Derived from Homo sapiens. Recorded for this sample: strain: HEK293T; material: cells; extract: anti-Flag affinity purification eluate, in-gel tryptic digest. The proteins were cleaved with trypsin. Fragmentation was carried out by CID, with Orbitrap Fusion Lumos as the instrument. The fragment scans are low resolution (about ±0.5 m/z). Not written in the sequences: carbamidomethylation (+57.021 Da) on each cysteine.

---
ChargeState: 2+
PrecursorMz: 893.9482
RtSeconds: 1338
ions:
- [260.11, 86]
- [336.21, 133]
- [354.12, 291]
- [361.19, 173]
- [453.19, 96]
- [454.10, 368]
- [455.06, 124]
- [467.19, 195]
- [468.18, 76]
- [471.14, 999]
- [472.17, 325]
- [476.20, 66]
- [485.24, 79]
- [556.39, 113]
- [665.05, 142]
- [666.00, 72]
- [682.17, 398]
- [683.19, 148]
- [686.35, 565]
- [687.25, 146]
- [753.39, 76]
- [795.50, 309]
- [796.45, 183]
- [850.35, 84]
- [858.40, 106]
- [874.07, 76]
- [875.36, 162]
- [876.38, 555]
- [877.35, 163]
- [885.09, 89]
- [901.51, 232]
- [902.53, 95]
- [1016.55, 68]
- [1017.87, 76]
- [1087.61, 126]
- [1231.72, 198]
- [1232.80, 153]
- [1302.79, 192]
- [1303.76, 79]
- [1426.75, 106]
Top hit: (+27.99)-QQSIAGSADSKPIDVSR 0.85
Mods: formylation on the N-terminus
Formula: C73H123N23O29
Monoisotopic mass: 1785.8857 Da
Error: -2.2 ppm
Share of listed intensity explained: 48%
Bonds covered: 8 of 16
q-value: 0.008
Species: Homo sapiens
Order taken from the database: Q1-I4, G6-S7, S10-K11, P12-I13, V15-R17
Fragment ions: 686.35 y6, 682.17 b7-H2O, 354.12 b3-H2O, 901.51 y8, 1231.72 y12, 467.19 b4-H2O, 1302.79 y13, 361.19 y3, 1232.80 y12 M+1, 683.19 b7-H2O M+1, 687.25 y6 M+1, 1087.61 y10, 556.39 b5, 1426.75 b14, 858.40 a9, 902.53 y8 M+1, 885.09 p-H2O++, 1303.76 y13 M+1, 485.24 b4, 753.39 b8-H2O, 1016.55 y9, 476.20 y4